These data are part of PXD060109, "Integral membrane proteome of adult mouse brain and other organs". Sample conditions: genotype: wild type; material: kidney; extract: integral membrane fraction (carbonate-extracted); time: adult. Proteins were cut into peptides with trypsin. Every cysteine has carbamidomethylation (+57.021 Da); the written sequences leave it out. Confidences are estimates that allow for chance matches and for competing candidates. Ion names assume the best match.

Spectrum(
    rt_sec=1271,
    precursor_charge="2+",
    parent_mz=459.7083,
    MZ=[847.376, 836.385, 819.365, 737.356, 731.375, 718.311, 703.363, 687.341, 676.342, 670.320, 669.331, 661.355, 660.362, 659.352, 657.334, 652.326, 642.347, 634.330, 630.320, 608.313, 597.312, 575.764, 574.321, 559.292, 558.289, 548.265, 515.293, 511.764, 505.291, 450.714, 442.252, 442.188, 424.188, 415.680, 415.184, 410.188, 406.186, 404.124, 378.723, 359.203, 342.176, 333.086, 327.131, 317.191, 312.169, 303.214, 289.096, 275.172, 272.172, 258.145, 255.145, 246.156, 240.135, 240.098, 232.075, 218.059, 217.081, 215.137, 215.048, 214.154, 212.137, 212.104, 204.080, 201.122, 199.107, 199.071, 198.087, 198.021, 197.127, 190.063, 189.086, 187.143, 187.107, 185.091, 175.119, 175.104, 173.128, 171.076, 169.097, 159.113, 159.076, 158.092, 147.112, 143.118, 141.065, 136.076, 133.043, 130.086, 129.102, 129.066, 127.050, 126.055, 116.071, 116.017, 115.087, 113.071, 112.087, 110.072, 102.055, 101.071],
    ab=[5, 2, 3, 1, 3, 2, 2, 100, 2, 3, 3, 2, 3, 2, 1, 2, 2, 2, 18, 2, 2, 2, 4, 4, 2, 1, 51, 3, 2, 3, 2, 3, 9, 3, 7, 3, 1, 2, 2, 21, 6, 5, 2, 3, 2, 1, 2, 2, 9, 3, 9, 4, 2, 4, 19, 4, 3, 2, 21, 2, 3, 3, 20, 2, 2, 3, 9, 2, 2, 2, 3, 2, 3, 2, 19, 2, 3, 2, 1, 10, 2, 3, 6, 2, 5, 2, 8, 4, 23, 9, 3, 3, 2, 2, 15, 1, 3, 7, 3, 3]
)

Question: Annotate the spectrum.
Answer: y7+ 687.34, y5+ 515.29, y3+ 359.20, a2+ 204.08, y1+ 175.12, b2+ 232.08, y6+ 630.32, int VS-CO 159.11, y8++ 424.19, y2+ 272.17, y2-NH3+ 255.15, Imm-C(cam) 133.04, y8-H2O++ 415.18, y3-NH3+ 342.18, y8+ 847.38, int CGD 333.09, int CG 218.06, y8-NH3++ 415.68, y7-H2O+ 669.33, int VS 187.11, y1-NH3+ 158.09, y7-NH3+ 670.32, Imm-R-NH3 112.09, b3+ 289.10, int SP 185.09, int CG-CO 190.06, b4+ 404.12, int VS-H2O 169.10

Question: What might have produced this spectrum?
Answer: ACGDGVSPR - 99%

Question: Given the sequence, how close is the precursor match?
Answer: Against the calculated m/z of 459.7085, the error is -0.5 ppm.

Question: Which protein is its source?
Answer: Sodium/myo-inositol cotransporter 2 (Slc5a11, Q8K0E3), residues 604 to 612.

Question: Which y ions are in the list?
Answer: y1, y2, y3, y5, y6, y7 and y8.